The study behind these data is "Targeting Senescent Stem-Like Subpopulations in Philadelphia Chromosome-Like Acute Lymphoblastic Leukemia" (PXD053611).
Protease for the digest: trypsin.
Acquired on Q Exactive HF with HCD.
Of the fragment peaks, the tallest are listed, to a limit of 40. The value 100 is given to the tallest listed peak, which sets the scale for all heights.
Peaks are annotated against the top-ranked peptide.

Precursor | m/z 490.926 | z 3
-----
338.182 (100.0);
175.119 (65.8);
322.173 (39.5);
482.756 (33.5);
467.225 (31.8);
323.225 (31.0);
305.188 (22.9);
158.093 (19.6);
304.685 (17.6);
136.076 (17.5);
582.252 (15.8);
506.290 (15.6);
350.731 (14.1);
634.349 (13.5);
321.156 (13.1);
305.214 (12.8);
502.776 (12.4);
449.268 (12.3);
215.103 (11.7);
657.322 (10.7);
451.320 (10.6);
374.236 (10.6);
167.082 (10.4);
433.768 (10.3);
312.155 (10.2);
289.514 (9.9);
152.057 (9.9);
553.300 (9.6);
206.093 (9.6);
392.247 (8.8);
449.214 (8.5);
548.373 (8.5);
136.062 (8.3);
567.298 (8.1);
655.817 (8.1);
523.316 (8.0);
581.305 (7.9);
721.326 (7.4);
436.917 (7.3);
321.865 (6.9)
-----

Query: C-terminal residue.
Arginine (R).

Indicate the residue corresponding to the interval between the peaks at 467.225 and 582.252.
With a residue mass of 115.027, aspartate (D) matches the gap of 115.027.

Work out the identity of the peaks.
338.182 y2+; 175.119 y1+; 467.225 y3+; 158.093 y1-NH3+; 136.076 Imm-Y; 582.252 y4+; 506.290 b3+; 634.349 b4+; 321.156 y2-NH3+; 305.214 tag ion; 502.776 b7++; 449.268 b2+; 392.247 b1+; 449.214 y3-H2O+; 567.298 b8++; 721.326 y5-NH3+

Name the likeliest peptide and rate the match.
(+304.21)-SGGQVRDEYR - secure, 99%

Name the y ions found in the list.
y1, y2, y3 and y4.